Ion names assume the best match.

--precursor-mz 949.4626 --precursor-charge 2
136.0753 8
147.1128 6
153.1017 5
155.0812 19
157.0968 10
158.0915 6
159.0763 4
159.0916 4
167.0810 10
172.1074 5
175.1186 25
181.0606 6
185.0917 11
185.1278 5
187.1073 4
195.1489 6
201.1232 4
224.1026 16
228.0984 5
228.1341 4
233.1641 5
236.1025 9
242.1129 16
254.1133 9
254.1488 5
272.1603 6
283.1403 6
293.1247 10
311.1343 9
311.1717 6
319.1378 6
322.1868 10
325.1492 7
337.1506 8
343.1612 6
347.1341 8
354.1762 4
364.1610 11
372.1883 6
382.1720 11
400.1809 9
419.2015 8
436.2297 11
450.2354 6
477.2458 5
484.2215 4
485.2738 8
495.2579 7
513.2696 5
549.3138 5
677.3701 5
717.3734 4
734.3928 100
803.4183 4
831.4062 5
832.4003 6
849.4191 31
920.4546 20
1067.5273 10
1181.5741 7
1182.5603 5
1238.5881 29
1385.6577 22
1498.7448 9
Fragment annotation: {"y1": 175.1186, "y2": 322.1868, "y3": 436.2297, "y4": 549.3138, "y6": 677.3701, "y7": 734.3928, "y8": 849.4191, "y9": 920.4546, "y10": 1067.5273, "y11": 1181.5741, "y12": 1238.5881, "y13": 1385.6577, "y14": 1498.7448, "b2": 155.0812, "b3": 242.1129, "b5": 400.1809, "b6": 513.2696, "y1-NH3": 158.0915, "y3-NH3": 419.2015, "y7-NH3": 717.3734, "y8-NH3": 832.4003, "b3-H2O": 224.1026, "b4-H2O": 311.1343, "b5-H2O": 382.1720, "b6-H2O": 495.2579, "a5": 372.1883, "a6": 485.2738, "int(PS-CO)": 157.0968, "int(SA)": 159.0763, "int(PS-H2O)": 167.0810, "int(PS)": 185.0917, "int(AL)": 185.1278, "int(IN)": 228.1341, "int(SAL-H2O)": 254.1488, "int(SAL)": 272.1603, "int(FGN)": 319.1378, "int(PSSA)": 343.1612}
Possible sequences:
* GPSSALFGNFAN(+0.98)GGAINFR, probability 0.99
PTMs: deamidation on N12; Molecular formula: C85H124N24O26; Calculated monoisotopic mass: 1896.9119 Da; Intensity explained: 75%; Cleavages seen: 15 of 18; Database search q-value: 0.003; From protein: Exported heme receptor protein (LMG27198_28650, A0A9W6GVU5); Residues: 186-204; Measured neutral mass: 1896.911 Da

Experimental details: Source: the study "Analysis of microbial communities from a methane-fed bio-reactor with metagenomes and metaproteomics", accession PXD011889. Recorded for this sample: organism: bioreactor microbial community (Methylocystis, Pseudoxanthomonas, Meiothermus); treatment: methane with selenate as electron acceptor. Enzyme: trypsin. Instrument: Q Exactive Plus; fragmentation: HCD.